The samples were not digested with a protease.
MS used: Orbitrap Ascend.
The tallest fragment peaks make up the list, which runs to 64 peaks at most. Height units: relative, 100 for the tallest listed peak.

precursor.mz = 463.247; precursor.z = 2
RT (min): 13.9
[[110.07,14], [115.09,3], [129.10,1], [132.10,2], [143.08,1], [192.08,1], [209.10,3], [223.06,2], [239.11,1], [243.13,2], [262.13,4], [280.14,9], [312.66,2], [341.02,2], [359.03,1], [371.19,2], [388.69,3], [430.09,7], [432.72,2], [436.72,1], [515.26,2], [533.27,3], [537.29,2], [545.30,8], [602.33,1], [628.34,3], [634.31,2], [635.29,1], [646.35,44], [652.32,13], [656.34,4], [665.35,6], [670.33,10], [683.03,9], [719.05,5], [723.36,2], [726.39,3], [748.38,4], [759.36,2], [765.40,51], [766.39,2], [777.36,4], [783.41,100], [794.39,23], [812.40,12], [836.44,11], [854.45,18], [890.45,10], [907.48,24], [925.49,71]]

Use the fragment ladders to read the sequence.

A neutral mass of 924.479 Da follows from the precursor at m/z 463.247 with charge 2+.

The y-ion series, read from the C-terminus, with a start of 19.018 (water plus a proton):
y1 132.10: +113.08 = L/I
y? 545.30: +413.20 = residues left unassigned
y? 646.35: +101.05 = T
y? 783.41: +137.06 = H
y? 854.45: +71.04 = A
Whole peptide (MH+) minus the last y ion: 71.04 = A

The b ladder begins at 1.007 (a proton) and is read from the N-terminus:
b2 143.08: +142.07 = possibly A + A
b3 280.14: +137.06 = H
b5 537.29: +257.15 = tentatively E + K, or R + T, order unknown
b6 665.35: +128.06 = Q
b7 794.39: +129.04 = E
MH+ minus water minus the last b ion: 113.09 = L/I

b 537.29 plus y 545.30 differs from the neutral mass plus two protons by 156.10 = R

The matched peptide is AAHTRQEL, calculated mass 924.478 Da. Telling L from I takes more than these masses.

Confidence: firm, 99%
Marked peaks: {"110.07": "imm. H", "115.09": "a2", "132.10": "y1", "143.08": "b2", "209.10": "internal-AH", "239.11": "internal-HT", "243.13": "y2-H2O", "262.13": "b3-H2O", "280.14": "b3", "371.19": "y3-H2O", "388.69": "b7-H2O 2+", "515.26": "internal-TRQE", "537.29": "b5", "545.30": "y4", "628.34": "y5-H2O", "646.35": "y5", "665.35": "b6", "765.40": "y6-H2O", "766.39": "y6-NH3", "777.36": "b7-NH3", "783.41": "y6", "794.39": "b7", "836.44": "y7-H2O", "854.45": "y7", "925.49": "parent"}